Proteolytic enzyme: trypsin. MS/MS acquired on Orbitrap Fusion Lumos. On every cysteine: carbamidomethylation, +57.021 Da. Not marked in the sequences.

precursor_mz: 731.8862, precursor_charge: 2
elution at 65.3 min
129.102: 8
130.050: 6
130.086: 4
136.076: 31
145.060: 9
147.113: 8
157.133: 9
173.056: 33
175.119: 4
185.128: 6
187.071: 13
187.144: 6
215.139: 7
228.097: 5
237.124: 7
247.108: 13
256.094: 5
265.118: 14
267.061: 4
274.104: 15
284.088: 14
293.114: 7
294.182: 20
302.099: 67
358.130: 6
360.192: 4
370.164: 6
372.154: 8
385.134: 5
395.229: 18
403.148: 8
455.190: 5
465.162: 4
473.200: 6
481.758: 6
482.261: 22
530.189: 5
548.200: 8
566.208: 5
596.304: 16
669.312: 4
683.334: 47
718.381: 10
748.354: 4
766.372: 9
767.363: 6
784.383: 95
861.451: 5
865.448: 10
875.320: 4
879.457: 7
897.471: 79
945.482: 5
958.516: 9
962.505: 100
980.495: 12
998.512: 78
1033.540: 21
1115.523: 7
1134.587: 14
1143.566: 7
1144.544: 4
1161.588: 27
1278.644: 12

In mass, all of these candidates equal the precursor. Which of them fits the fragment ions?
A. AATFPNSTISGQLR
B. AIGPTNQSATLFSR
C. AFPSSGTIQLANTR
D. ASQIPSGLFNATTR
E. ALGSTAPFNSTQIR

ALGSTAPFNSTQIR, candidate E. Matched fragment ions of the b and y series: 1 for A, 3 for B, 1 for C, 2 for D and 9 for E.

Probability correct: 0.99
Matched peaks: 962.505 is y8+ | 1033.540 is y9+ | 1134.587 is y10+ | 1278.644 is y12+ | 718.381 is y6+ | 865.448 is y7+ | 157.133 is a2+ | 185.128 is b2+ | 481.758 is y8++ | 945.482 is y8-NH3+ | 175.119 is y1+
Probably mixed in: DGEYTLTSNSTFK, 2+, precursor 731.84. Ions: 147.113 is y1+ | 173.056 is b2+ | 294.182 is y2+ | 302.099 is b3+ | 395.229 is y3+ | 465.162 is b4+ | 482.261 is y4+ | 566.208 is b5+ | 596.304 is y5+ | 683.334 is y6+ | 784.383 is y7+ | 897.471 is y8+ | 998.512 is y9+